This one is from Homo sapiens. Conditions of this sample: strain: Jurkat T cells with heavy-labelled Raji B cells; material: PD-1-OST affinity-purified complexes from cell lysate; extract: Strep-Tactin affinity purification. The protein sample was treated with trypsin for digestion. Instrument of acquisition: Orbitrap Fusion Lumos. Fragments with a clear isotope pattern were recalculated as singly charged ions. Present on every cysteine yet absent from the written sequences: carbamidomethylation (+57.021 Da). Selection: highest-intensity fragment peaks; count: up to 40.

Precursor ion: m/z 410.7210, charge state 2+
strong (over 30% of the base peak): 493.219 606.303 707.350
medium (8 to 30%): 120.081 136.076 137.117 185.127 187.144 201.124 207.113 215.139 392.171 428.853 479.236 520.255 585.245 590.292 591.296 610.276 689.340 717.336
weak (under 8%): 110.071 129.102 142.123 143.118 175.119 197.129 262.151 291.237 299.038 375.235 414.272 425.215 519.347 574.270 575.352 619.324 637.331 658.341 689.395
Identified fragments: 175.12 -> y1; 392.17 -> y3; 493.22 -> y4; 606.30 -> y5; 707.35 -> y6; 215.14 -> b2; 689.34 -> y6-H2O; 197.13 -> b2-H2O; 187.14 -> a2
Call: ITLTCGR
Estimated confidence: very strong
PTMs: only the fixed ones | Share of listed intensity explained: 52% | Observed mass: 819.427 Da